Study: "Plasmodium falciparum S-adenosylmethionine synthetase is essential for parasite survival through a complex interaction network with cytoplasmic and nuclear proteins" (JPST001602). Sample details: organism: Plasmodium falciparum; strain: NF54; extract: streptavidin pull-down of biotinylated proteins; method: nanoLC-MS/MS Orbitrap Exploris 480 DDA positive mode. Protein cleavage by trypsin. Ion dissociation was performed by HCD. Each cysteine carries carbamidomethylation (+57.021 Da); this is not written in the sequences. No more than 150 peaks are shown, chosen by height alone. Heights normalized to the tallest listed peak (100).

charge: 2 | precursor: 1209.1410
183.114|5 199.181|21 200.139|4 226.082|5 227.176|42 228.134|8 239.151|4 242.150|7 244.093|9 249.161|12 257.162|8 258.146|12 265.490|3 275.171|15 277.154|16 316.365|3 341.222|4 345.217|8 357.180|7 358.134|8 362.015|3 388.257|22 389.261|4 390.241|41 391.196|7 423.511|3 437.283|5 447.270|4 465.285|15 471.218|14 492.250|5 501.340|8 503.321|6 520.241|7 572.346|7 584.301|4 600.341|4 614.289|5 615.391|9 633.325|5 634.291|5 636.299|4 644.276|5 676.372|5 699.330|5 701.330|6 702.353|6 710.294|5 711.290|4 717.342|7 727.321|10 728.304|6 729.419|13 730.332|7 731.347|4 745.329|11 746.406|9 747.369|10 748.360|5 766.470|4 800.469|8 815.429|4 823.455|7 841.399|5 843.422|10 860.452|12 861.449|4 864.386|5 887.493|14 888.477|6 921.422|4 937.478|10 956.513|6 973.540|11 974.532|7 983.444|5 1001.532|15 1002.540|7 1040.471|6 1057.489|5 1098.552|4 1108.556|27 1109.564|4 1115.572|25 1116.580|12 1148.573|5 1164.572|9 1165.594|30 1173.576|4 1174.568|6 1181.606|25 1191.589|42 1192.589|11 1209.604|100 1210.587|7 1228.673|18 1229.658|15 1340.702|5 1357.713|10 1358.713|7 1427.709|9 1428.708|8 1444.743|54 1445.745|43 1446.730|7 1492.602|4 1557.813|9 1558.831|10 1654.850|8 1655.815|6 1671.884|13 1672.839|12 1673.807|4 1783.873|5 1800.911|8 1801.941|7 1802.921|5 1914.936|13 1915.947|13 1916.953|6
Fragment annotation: y2 = 275.17 | y3 = 388.26 | y4 = 501.34 | y5 = 615.39 | y6 = 729.42 | y7 = 800.47 | y8 = 887.49 | y9 = 1001.53 | y10 = 1115.57 | y11 = 1228.67 | y12 = 1357.71 | y13 = 1444.74 | y14 = 1557.81 | y15 = 1671.88 | y16 = 1800.91 | y17 = 1914.94 | b2 = 227.18 | b3 = 390.24 | b4 = 503.32 | b6 = 746.41 | b7 = 860.45 | b8 = 973.54 | b16 = 1802.92 | y2-H2O = 257.16 | y2-NH3 = 258.15 | y10-NH3 = 1098.55 | y12-NH3 = 1340.70 | y13-NH3 = 1427.71 | y15-NH3 = 1654.85 | y16-NH3 = 1783.87 | b5-NH3 = 600.34 | b7-NH3 = 843.42 | b8-NH3 = 956.51 | a2 = 199.18 | internal LN-CO = 200.14 | internal NE-H2O = 226.08 | internal LN = 228.13 | internal IQ = 242.15 | internal NE = 244.09 | internal IY-CO = 249.16 | internal IY = 277.15 | internal NII = 341.22 | internal LNE = 357.18 | internal NEN = 358.13 | internal YLN = 391.20 | internal LNEN = 471.22 | internal YLNE = 520.24 | y3 isotope = 389.26 | b7 isotope = 861.45 | y9 isotope = 1002.54 | y10 isotope = 1116.58 | y12 isotope = 1358.71 | y13-NH3 isotope = 1428.71 | y13 isotope = 1445.75 | y17 isotope = 1915.95 | y17 2nd isotope = 1916.95
Rank 1: IIYLNENISELNNSANNIIQK - 99%
Modifications: none | Molecular formula: C105H173N29O36 | Theoretical neutral mass: 2416.2598 Da | Matched intensity: 54% | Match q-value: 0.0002